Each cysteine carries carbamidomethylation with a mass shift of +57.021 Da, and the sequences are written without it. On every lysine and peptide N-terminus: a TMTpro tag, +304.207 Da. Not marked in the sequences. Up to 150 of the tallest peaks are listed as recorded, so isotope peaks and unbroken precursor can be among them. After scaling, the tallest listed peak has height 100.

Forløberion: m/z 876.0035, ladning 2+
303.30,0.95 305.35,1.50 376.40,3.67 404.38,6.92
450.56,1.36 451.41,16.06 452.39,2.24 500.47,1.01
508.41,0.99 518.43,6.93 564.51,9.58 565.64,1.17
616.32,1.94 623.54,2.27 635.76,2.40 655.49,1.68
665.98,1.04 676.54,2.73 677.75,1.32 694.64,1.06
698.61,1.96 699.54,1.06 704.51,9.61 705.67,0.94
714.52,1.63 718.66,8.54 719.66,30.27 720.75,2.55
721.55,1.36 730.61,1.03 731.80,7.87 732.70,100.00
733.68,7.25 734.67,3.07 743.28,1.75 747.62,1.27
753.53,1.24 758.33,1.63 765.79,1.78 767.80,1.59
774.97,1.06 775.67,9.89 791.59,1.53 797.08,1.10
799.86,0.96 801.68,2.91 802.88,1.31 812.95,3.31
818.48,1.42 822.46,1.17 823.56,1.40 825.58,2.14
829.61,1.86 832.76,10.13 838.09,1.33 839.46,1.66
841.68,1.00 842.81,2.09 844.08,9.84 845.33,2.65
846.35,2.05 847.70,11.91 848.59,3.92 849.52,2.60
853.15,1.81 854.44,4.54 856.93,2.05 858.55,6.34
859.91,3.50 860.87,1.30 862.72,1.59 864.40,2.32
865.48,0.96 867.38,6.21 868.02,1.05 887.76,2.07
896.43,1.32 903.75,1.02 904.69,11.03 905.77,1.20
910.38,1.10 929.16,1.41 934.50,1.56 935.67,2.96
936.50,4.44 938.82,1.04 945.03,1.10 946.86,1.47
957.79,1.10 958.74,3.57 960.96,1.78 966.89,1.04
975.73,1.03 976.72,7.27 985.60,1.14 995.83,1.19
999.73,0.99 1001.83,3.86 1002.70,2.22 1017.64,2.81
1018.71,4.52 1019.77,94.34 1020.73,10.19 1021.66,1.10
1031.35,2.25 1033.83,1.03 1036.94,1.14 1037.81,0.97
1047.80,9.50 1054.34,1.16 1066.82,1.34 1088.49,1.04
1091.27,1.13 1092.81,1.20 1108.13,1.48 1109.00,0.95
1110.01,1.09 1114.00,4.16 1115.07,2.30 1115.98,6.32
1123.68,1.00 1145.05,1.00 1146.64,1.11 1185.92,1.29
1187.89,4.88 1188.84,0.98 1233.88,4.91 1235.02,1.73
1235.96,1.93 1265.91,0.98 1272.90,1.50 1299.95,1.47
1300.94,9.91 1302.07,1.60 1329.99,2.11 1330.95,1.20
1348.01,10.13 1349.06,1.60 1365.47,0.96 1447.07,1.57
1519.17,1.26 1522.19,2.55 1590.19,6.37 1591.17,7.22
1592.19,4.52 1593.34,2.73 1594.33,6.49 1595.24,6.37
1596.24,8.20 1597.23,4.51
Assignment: VNWAEDPALK, probability 99%
Intensity explained: 55% | Backbone bonds with an ion: 9 of 9 | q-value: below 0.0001 | Taxon: Homo sapiens | Precursor neutral mass: 1749.992 Da | Order not shown by the fragments: none
Fragment ions: 732.70 is y4, 1019.77 is b6, 451.41 is y1, 847.70 is y5, 904.69 is b5, 1020.73 is b6 isotope, 1348.01 is y9, 1300.94 is b9, 775.67 is b4, 704.51 is b3, 564.51 is y2, 1047.80 is y7, 976.72 is y6, 733.68 is y4 isotope, 518.43 is b2, 404.38 is b1, 1233.88 is y8, 1187.89 is b8, 848.59 is y5 isotope, 376.40 is a1, 958.74 is y6-H2O, 676.54 is a3, 635.76 is y3, 452.39 is y1 isotope, 1329.99 is y9-H2O, 887.76 is b5-NH3, 1235.02 is y8 isotope, 1349.06 is y9 isotope, 1302.07 is b9 isotope, 905.77 is b5 isotope, 1330.95 is y9-H2O isotope, 565.64 is y2 isotope, 1188.84 is b8 isotope, 705.67 is b3 isotope

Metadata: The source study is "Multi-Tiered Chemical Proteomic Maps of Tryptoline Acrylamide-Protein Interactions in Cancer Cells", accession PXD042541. Species: Homo sapiens. Sample conditions: strain: Ramos; material: cells. The enzyme used for digestion was trypsin. Ions fragmented via CID. Fragment m/z values are accurate only to about 0.5.